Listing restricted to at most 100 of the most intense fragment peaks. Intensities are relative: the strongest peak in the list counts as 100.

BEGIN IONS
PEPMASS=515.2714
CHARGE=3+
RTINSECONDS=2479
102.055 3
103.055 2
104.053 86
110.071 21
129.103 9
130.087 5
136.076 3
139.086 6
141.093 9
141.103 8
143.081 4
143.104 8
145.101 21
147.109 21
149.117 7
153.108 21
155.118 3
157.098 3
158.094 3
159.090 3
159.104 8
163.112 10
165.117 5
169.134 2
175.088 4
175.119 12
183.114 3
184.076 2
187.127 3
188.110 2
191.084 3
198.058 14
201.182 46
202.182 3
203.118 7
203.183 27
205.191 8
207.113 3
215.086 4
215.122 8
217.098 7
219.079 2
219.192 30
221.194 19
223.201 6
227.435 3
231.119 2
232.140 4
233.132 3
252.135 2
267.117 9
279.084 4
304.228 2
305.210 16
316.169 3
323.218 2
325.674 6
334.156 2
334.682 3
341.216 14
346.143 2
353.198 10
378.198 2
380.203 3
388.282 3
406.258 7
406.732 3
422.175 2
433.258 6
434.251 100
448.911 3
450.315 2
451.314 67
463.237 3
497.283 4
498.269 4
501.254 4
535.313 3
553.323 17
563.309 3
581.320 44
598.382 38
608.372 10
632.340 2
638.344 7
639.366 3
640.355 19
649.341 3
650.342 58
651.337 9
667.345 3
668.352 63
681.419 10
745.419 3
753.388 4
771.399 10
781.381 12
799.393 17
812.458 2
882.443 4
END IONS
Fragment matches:
451.314  y1
598.382  y2
745.419  y3
434.251  b1
581.320  b2
668.352  b3
799.393  b4
681.419  y3-CH4SO
812.458  y4-CH4SO
563.309  b2-H2O
650.342  b3-H2O
781.381  b4-H2O
406.258  a1
553.323  a2
640.355  a3
771.399  a4
191.084  int SM-CO
219.079  int SM
279.084  int MM(ox)
102.055  Imm-E
104.053  Imm-M
305.210  tag ion
Peptide: (itraq8)-EFSMM(ox)FK(itraq8)
Posterior probability: 0.99
Modified residues: an iTRAQ 8-plex tag on the N-terminus, oxidation on M5 and an iTRAQ 8-plex tag on K7; Calculated mass: 1542.8036 Da; Intensity explained: 52%; Bond coverage: 6 of 6; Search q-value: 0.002; Precursor neutral mass: 1542.792 Da

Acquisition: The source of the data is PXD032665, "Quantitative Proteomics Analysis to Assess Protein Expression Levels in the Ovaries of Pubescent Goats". Sample source (organism): Capra hircus. Sample conditions: strain: Anhui white goat; material: ovary; itraq mix: prepubertal and pubertal ovaries. For digestion, trypsin was used. Run on Q Exactive HF.